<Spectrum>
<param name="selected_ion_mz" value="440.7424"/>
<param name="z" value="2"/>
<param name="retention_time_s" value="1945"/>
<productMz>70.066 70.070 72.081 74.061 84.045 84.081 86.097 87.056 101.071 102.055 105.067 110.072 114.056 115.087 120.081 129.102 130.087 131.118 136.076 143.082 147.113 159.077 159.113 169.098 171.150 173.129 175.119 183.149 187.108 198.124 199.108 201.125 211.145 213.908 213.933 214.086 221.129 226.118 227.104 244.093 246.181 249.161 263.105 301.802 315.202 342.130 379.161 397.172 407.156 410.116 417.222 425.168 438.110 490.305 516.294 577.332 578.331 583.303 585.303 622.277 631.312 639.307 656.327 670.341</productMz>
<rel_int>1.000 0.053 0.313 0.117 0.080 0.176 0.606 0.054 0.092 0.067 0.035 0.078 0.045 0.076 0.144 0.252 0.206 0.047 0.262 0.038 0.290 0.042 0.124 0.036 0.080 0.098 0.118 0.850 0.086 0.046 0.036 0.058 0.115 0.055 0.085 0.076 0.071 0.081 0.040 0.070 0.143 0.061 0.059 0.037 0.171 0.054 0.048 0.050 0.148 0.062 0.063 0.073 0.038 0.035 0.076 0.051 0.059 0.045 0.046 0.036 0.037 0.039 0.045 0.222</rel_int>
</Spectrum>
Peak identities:
ion	m/z
y1 +K	147.113
y5	583.303
y6 +S	670.341
b2 +LP	211.145
y1-H2O	129.102
y1-NH3	130.087
a2	183.149
Imm-P	70.066
Imm-T	74.061
Imm-K-NH3	84.081
Imm-L/I	86.097
Imm-F	120.081
Potential peptides:
1) LPSTFTSK, toss-up

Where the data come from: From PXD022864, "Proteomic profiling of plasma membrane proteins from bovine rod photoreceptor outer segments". The study's record names Bos taurus and Mus musculus. Sample conditions: material: retina serial section; section number: 1. The peptides result from digestion with trypsin. Acquisition: HCD on Q Exactive HF.